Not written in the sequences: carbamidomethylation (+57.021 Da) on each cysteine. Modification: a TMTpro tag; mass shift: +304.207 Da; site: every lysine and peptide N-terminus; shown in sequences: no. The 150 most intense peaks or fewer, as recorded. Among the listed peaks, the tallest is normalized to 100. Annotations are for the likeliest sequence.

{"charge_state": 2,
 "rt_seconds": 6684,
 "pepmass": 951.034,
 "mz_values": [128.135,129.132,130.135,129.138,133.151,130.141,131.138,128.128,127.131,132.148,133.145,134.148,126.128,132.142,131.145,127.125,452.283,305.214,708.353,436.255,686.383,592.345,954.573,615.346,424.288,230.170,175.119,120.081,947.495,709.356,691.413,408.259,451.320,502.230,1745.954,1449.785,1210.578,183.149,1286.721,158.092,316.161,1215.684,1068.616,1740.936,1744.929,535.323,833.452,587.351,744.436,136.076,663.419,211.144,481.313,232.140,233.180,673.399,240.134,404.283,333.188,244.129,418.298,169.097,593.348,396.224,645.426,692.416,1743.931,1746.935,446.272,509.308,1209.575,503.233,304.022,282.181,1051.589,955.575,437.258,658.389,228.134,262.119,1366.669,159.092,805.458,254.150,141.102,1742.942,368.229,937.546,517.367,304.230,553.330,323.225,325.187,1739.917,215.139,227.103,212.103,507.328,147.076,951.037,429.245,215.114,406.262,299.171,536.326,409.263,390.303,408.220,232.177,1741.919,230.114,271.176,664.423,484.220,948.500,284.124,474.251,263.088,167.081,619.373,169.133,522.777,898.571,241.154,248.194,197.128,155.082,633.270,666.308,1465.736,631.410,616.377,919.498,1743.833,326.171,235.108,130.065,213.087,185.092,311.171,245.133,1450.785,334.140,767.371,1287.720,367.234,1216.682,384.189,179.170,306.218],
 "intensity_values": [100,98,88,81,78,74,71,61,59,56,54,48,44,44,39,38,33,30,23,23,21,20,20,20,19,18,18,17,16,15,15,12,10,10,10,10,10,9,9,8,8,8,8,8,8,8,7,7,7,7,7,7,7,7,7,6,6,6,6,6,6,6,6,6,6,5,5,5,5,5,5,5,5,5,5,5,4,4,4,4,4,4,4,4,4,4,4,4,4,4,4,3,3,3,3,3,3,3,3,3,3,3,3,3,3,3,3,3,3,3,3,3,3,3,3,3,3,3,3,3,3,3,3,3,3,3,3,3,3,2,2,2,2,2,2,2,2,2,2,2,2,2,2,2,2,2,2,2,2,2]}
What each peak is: y1 (175.119) | y2 (232.140) | y3 (333.188) | y4 (446.272) | y6 (616.377) | y7 (673.399) | y8 (744.436) | y10 (954.573) | y11 (1068.616) | y12 (1215.684) | y13 (1286.721) | y14 (1449.785) | b1 (452.283) | b2 (615.346) | b3 (686.383) | b4 (833.452) | b5 (947.495) | y1-NH3 (158.092) | y2-NH3 (215.114) | y3-NH3 (316.161) | y4-NH3 (429.245) | y10-NH3 (937.546) | y11-NH3 (1051.589) | a1 (424.288) | a2 (587.351) | a3 (658.389) | a4 (805.458) | a5 (919.498) | precursor(2+) (951.037) | internal-GGL (228.134) | internal-PLA (282.181) | internal-LAGG (299.171) | internal-NPL (325.187) | internal-NPLA (396.224) | internal-PLAGGL (509.308) | F immonium (120.081) | Y immonium (136.076) | tag ion (305.214) | reporter ion (126.128) | reporter ion (127.125) | reporter ion (127.131) | reporter ion (128.128) | reporter ion (128.135) | reporter ion (129.132) | reporter ion (129.138) | reporter ion (130.135) | reporter ion (130.141) | reporter ion (131.138) | reporter ion (131.145) | reporter ion (132.142) | reporter ion (132.148) | reporter ion (133.145) | reporter ion (133.151) | reporter ion (134.148) | tag ion iso1 (306.218) | b5 iso1 (948.500) | y10 iso1 (955.575) | y12 iso1 (1216.682) | y13 iso1 (1287.720) | y14 iso1 (1450.785)
Peptide call: FYAFNPLAGGLLTGR
Match probability: 0.99
Lower-ranked matches: none found
Calculated monoisotopic mass: 1900.0532 Da
Intensity explained: 75%
Bond coverage: 12 of 14
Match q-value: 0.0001
Source protein: Aldo-keto reductase family 7 member A3 (Akr7a3, P38918)
Residues whose order the peaks leave open: P6-L7, G10-L11

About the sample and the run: The sample derives from Rattus norvegicus. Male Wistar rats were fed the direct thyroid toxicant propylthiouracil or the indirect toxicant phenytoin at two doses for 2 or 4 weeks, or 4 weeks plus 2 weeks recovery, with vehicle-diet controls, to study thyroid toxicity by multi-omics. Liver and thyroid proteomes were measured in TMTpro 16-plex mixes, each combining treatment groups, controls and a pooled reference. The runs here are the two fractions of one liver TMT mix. Conditions of this sample: strain: Wistar (RjHan:WI), male; material: liver; fraction: 2. The peptides come from proteins digested with trypsin. Instrument and fragmentation method: Q Exactive HF, HCD.